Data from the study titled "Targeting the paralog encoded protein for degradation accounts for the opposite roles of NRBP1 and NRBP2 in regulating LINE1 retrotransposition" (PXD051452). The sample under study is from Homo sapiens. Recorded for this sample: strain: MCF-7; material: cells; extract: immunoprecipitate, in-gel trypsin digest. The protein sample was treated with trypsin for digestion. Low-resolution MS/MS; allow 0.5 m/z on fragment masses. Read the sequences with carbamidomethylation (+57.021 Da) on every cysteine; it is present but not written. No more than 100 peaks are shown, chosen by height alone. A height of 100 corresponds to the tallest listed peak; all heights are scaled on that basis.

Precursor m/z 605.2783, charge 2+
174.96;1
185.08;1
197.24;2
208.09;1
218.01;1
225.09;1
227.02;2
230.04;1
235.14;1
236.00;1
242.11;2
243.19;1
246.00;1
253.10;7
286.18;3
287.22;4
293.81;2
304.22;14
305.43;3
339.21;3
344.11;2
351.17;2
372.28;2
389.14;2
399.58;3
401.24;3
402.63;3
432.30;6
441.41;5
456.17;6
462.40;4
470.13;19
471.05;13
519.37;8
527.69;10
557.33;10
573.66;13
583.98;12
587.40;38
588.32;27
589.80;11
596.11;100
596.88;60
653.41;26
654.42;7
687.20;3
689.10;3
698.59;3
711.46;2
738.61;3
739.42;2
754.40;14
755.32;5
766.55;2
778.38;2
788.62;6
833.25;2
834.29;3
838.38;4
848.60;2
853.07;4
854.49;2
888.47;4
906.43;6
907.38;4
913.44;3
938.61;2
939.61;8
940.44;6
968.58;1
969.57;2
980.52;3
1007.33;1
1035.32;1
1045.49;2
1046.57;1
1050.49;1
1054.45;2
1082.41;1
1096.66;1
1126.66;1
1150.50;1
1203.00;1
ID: [Acetyl]-LDGQTPHDER
Match confidence: 90%
Alternative assignments: none
Modifications: acetylation on the N-terminus
Theoretical neutral mass: 1208.5422 Da
Intensity explained: 45%
Cleavages seen: 5 of 9
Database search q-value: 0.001
Taxon: Homo sapiens
Neutral mass: 1208.542 Da
Labelled peaks:
b2-H2O+: 253.10
y2-H2O+: 286.18
y2-NH3+: 287.22
y2+: 304.22
y3-H2O+: 401.24
b4+: 456.17
y8++: 470.13
y9++: 527.69
b5+: 557.33
parent-H2O++: 596.11
y5+: 653.41
y6+: 754.40
y6+ M+1: 755.32
b8-H2O+: 888.47
b8+: 906.43
b8+ M+1: 907.38
y8+: 939.61
y8+ M+1: 940.44